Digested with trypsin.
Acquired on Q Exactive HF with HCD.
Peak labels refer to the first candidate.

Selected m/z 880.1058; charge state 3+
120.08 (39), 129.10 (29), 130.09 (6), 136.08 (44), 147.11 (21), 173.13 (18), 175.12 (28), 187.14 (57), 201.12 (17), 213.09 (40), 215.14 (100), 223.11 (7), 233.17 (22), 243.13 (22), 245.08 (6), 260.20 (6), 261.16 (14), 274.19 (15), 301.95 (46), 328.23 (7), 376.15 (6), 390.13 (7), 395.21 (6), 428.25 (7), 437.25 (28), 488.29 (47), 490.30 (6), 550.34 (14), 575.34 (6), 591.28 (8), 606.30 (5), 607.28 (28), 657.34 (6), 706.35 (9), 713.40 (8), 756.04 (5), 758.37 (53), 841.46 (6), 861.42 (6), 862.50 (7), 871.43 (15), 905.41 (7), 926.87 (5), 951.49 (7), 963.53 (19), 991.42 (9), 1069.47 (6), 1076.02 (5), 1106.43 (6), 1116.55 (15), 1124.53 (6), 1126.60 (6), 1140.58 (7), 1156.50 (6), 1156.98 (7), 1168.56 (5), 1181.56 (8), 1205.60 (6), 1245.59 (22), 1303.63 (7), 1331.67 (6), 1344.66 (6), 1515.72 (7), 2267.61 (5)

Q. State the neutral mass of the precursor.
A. The neutral mass is 2637.296 Da, from (m/z − 1.00728) × 3.

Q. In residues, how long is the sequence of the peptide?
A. Number of residues: 22.

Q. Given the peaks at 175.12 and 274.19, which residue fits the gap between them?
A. Spacing 99.07 -> valine (V), residue mass 99.07.

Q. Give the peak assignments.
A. 175.12 y1 | 274.19 y2 | 437.25 y3 | 550.34 y4 | 713.40 y5 | 841.46 y6 | 1116.55 y8 | 1245.59 y9 | 1344.66 y10 | 201.12 b2 | 1181.56 b11 | 591.28 b11++ | 173.13 a2 | 136.08 Y immonium

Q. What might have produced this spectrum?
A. LSGDKLTSTYDLVEQM(+15.99)QYLYVR (prob. 99%)

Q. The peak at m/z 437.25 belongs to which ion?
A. Peak m/z 437.25 -> y3: the last 3 residues (YVR), charge 1+.

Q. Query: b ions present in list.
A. b2 and b11.

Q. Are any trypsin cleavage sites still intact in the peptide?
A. 1 missed: after K5.